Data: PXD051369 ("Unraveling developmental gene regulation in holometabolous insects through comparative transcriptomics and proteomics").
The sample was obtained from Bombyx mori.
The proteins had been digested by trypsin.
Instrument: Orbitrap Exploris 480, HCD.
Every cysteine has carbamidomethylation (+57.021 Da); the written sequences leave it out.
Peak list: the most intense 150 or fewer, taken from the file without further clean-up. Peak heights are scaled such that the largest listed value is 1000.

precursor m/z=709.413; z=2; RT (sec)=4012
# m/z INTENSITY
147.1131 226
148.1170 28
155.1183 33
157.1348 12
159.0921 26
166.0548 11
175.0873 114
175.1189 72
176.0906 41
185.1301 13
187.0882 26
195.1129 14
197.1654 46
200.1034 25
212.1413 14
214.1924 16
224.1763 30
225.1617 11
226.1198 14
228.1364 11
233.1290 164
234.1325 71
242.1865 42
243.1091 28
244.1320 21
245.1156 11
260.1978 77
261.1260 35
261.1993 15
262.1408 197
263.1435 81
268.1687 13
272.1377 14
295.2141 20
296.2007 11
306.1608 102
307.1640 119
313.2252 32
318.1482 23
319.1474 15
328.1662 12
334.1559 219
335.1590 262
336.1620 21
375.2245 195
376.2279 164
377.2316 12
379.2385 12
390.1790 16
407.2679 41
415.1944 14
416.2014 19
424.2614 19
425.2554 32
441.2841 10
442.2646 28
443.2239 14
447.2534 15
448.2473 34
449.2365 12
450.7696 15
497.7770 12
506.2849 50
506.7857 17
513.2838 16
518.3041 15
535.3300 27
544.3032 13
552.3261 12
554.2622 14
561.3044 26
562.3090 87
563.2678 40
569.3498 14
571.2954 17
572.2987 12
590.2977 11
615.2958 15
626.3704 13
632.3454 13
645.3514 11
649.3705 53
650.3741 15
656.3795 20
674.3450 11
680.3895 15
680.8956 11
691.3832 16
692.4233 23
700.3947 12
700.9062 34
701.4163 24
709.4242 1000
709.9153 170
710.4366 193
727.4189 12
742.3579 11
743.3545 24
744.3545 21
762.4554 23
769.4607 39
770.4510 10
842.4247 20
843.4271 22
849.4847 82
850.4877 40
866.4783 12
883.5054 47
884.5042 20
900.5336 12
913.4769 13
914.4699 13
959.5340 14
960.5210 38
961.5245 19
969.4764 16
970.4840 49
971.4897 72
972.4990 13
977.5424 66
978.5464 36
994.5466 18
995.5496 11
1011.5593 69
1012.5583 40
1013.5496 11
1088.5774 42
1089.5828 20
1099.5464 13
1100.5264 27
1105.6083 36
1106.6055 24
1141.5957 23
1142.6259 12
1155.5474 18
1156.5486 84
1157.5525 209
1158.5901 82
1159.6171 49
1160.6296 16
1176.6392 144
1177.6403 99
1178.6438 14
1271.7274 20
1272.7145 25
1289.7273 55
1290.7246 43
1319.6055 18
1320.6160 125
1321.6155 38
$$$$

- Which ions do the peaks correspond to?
  y1 147.1131
y2 260.1978
y3 407.2679
y4 535.3300
y5 649.3705
y6 762.4554
y7 849.4847
y7^2 425.2554
y8 977.5424
y9 1105.6083
y10 1176.6392
y11 1289.7273
b2 242.1865
b3 313.2252
b4 441.2841
b5 569.3498
b6 656.3795
b7 769.4607
b8 883.5054
b9 1011.5593
b9^2 506.2849
b11 1271.7274
y4-NH3 518.3041
y5-NH3 632.3454
y8-H2O 959.5340
y8-NH3 960.5210
y9-NH3 1088.5774
y9-H2O^2 544.3032
y10-NH3 1159.6171
y11-NH3 1272.7145
b2-H2O 224.1763
b2-NH3 225.1617
b3-H2O 295.2141
b3-NH3 296.2007
b4-NH3 424.2614
b5-NH3 552.3261
b8-NH3 866.4783
b9-NH3 994.5466
b9-NH3^2 497.7770
b10-NH3 1141.5957
a2 214.1924
prec-NH3^2 700.9062
internal-AQQ 328.1662
internal-NQF 390.1790
internal-AQQS 415.1944
internal-QSLN 443.2239
y1+i 148.1170
y2+i 261.1993
b9^2+i 506.7857
y5+i 650.3741
y7+i 850.4877
b8+i 884.5042
y8-NH3+i 961.5245
y8+i 978.5464
b9-NH3+i 995.5496
b9+i 1012.5583
y9-NH3+i 1089.5828
y9+i 1106.6055
y10-NH3+i 1160.6296
y10+i 1177.6403
y10+2i 1178.6438
y11+i 1290.7246

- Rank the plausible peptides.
  1) KLAQQSLNQFLK (confidence 0.99)

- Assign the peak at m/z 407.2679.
  The ion y3 accounts for m/z 407.2679: the last 3 residues (FLK), charge 1+.

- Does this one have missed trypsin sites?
  The chain stayed uncut after K1, which makes 1.

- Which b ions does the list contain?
  b2, b3, b4, b5, b6, b7, b8, b9 and b11.